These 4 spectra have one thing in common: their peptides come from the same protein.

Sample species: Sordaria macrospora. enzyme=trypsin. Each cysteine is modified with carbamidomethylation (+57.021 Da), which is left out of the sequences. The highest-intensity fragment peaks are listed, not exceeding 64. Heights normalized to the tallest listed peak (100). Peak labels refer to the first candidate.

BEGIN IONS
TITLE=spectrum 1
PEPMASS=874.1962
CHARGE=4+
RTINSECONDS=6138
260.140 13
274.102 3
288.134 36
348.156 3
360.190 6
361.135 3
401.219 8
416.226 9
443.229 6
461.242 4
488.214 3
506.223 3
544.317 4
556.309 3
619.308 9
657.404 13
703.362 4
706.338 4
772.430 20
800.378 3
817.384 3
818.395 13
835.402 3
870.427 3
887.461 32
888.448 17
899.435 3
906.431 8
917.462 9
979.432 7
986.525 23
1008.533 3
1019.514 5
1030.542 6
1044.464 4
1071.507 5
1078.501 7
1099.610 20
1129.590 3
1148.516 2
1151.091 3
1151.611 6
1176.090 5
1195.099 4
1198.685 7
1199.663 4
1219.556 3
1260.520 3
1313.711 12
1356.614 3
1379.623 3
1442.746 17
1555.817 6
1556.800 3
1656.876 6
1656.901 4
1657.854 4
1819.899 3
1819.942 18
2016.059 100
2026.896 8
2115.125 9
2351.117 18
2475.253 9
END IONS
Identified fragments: {"a2": 260.14, "int(SGE)": 274.10, "b2": 288.13, "int(PYS)": 348.16, "int(PVY)": 360.19, "int(SSGE)": 361.14, "b3": 401.22, "y4": 416.23, "int(LPYS)": 461.24, "int(PYSSA)": 506.22, "y5": 544.32, "int(PYSSAL)": 619.31, "y6": 657.40, "int(PVYTLE)": 703.36, "y7": 772.43, "b7-H2O": 817.38, "b7": 835.40, "y8-NH3": 870.43, "y8": 887.46, "b8": 906.43, "y9": 986.53, "y18^2+": 1008.53, "b9": 1019.51, "y10": 1099.61, "y21^2+": 1151.09, "y11": 1198.69, "y12": 1313.71, "b13": 1379.62, "y13": 1442.75, "y14": 1555.82, "y15": 1656.88, "b17-H2O": 1819.90, "y16": 1819.94, "y18": 2016.06, "y19": 2115.13, "y23": 2475.25}
Hits:
  TWLPYSSALSSGEVPVYTLEDVLVN(deam)DIKGPSR [very high, 99%]

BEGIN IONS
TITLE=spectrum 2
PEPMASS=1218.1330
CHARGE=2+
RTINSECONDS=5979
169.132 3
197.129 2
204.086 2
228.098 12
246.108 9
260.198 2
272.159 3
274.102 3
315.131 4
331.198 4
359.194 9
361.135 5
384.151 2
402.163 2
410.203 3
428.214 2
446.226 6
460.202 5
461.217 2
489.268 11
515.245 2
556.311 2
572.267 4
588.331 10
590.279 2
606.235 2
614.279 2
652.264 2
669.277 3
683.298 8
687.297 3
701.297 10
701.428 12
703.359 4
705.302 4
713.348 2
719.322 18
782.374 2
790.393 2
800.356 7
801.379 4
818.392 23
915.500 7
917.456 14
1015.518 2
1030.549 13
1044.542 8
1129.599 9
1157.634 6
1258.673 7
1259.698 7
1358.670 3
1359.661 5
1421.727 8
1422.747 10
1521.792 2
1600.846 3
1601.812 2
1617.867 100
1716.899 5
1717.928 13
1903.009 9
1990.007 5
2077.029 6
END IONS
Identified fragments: {"int(VP-CO)": 169.13, "int(VP)": 197.13, "b3-H2O": 228.10, "b3": 246.11, "y2": 260.20, "int(SAL)": 272.16, "int(SGE)": 274.10, "a4": 331.20, "b4": 359.19, "int(SSGE)": 361.14, "b5-H2O": 428.21, "b5": 446.23, "y4": 489.27, "b6-H2O": 515.25, "b7-H2O": 572.27, "y5": 588.33, "b7": 590.28, "b8-H2O": 701.30, "y6": 701.43, "b8": 719.32, "a9": 790.39, "b9": 818.39, "y8": 915.50, "y9": 1044.54, "y10": 1157.63, "y11": 1258.67, "y12": 1421.73, "y14-NH3": 1600.85, "y14": 1617.87, "y17": 1903.01, "y18": 1990.01, "y19": 2077.03}
Hits:
  SSALSSGEVPVYTLEDVLVNDIK [very high, 99%]

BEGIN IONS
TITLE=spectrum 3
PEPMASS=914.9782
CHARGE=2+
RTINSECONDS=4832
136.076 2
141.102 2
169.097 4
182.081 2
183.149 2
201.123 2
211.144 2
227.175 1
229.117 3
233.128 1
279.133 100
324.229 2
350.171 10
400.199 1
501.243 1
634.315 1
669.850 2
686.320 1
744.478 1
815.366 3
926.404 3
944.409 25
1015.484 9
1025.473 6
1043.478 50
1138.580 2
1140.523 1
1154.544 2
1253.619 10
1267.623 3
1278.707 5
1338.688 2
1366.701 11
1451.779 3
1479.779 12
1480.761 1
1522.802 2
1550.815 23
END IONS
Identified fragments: {"immonium Y": 136.08, "int(AP-CO)": 141.10, "int(AP)": 169.10, "y1": 182.08, "int(PL-CO)": 183.15, "a2": 201.12, "int(PL)": 211.14, "int(LL)": 227.18, "b2": 229.12, "y2": 279.13, "int(PLL)": 324.23, "y3": 350.17, "int(YHV)": 400.20, "int(TYHV)": 501.24, "b8-H2O": 926.40, "b8": 944.41, "a9": 1015.48, "b9-H2O": 1025.47, "b9": 1043.48, "b10": 1140.52, "b11": 1253.62, "b12": 1366.70, "a13": 1451.78, "b13": 1479.78, "b14": 1550.82}
Hits:
  VEEGQTYHVPLLLAPY [very high, 99%]

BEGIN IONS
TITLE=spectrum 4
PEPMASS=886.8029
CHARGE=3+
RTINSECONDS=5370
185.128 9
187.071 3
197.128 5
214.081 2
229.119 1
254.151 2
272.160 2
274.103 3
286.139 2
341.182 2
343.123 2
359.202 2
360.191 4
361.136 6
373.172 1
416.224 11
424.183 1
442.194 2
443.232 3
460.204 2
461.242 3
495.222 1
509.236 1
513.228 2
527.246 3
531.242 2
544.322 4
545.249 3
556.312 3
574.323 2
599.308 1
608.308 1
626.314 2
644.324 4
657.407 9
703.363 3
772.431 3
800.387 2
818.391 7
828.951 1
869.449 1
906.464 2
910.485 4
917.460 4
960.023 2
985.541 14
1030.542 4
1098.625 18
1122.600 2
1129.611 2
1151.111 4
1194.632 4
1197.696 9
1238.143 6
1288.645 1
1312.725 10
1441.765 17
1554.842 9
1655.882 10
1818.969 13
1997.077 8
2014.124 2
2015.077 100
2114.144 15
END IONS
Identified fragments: {"b2": 185.13, "int(GE)": 187.07, "int(VP)": 197.13, "int(EV)": 229.12, "b3-H2O": 254.15, "b3": 272.16, "int(SGE)": 274.10, "int(GEV)": 286.14, "b4-H2O": 341.18, "y3": 359.20, "int(PVY)": 360.19, "int(SSGE)": 361.14, "int(SGEV)": 373.17, "y4": 416.22, "int(PVYT)": 461.24, "b6-H2O": 527.25, "y5": 544.32, "int(PVYTL)": 574.32, "b7-H2O": 626.31, "b7": 644.32, "y6": 657.41, "int(PVYTLE)": 703.36, "y7": 772.43, "y8-NH3": 869.45, "y9": 985.54, "y10": 1098.63, "y11": 1197.70, "y12": 1312.73, "y13": 1441.77, "y14": 1554.84, "y15": 1655.88, "y16": 1818.97, "y18-H2O": 1997.08, "y18": 2015.08, "y19": 2114.14}
Hits:
  ALSSGEVPVYTLEDVLVNDIKGPSR [very high, 99%]

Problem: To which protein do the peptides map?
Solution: 5-hydroxyisourate hydrolase (SMACR_04493, A0A8S9A055).

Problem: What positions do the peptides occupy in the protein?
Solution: TWLPYSSALSSGEVPVYTLEDVLVNDIKGPSR (59-90), SSALSSGEVPVYTLEDVLVNDIK (64-86), ALSSGEVPVYTLEDVLVNDIKGPSR (66-90), VEEGQTYHVPLLLAPY (118-133).

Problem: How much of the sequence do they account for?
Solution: 34%, that is 48 of 141 residues.